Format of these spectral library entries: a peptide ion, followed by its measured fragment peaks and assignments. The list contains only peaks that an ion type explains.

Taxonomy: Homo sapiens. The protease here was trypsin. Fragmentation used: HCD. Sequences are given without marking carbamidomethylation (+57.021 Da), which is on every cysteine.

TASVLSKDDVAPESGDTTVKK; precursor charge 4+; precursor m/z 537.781
102.055	45	E immonium
129.102	339	y1-H2O
130.086	61	y1-NH3
141.102	35	internal AP-CO
145.097	999	a2
147.113	121	y1
155.081	53	b2-H2O
159.076	22	internal AS
159.113	274	y4^3
169.097	38	internal AP
171.112	21	internal VA
173.092	459	b2
173.128	23	internal LS-CO
187.107	157	internal SV
199.107	150	internal PE-CO
201.123	23	internal LS
216.134	36	internal SK
227.102	223	internal PE
228.170	31	internal VK
242.113	76	b3-H2O
257.196	22	y2-H2O
260.124	62	b3
275.207	97	y2
288.689	33	y5^2
296.124	22	internal PES-H2O
298.139	25	internal APE
300.191	18	internal SVL
314.134	47	internal PES
330.129	34	internal DDV
341.181	56	b4-H2O
354.520	55	y10^3
374.276	31	y3
374.713	26	y7^2
401.167	25	internal DDVA
409.225	22	y8-H2O^2
418.229	84	y8^2
444.245	21	internal LSKD
446.188	20	internal SKDD
458.221	22	internal KDDV
459.231	20	b9^2
473.745	21	y9-H2O^2
475.323	39	y4
486.183	50	internal PESGD
522.271	75	y10-H2O^2
531.276	571	y10^2
566.795	77	y11^2
576.370	69	y5
597.310	29	y17^3
691.398	30	y6
748.419	89	y7
835.450	238	y8
838.918	33	y16^2
895.460	37	y17^2
917.457	58	b9
946.483	27	y9-H2O
964.493	93	y9
1016.522	24	b10
1043.535	19	y10-H2O
1061.545	202	y10
1132.580	22	y11
Estimated probability: 99%

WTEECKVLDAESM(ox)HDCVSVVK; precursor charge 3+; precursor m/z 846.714
129.102	957	y1-H2O
130.086	463	y1-NH3
133.043	107	C(cam) immonium
147.113	877	y1
159.092	999	W immonium
228.170	96	y2-H2O
246.181	550	y2
260.139	166	a2
270.123	116	b2-H2O
288.133	222	b2
399.168	187	b3-H2O
432.280	230	y4
472.237	280	y8^2
691.379	188	y6
771.369	95	y14-CH4SO^2
803.368	141	y14^2
806.406	281	y7
820.904	111	y15-CH4SO^2
841.042	103	p-NH3^3
852.906	120	y15^2
915.406	114	b7-H2O
916.390	131	b7-NH3
933.415	97	b7
943.465	358	y8
996.967	92	y17^2
1088.441	191	b18-H2O^2
1113.538	154	y10-CH4SO
1161.530	145	b9
1177.541	122	y10
1377.616	115	y12
1605.742	96	y14
Estimated probability: 99%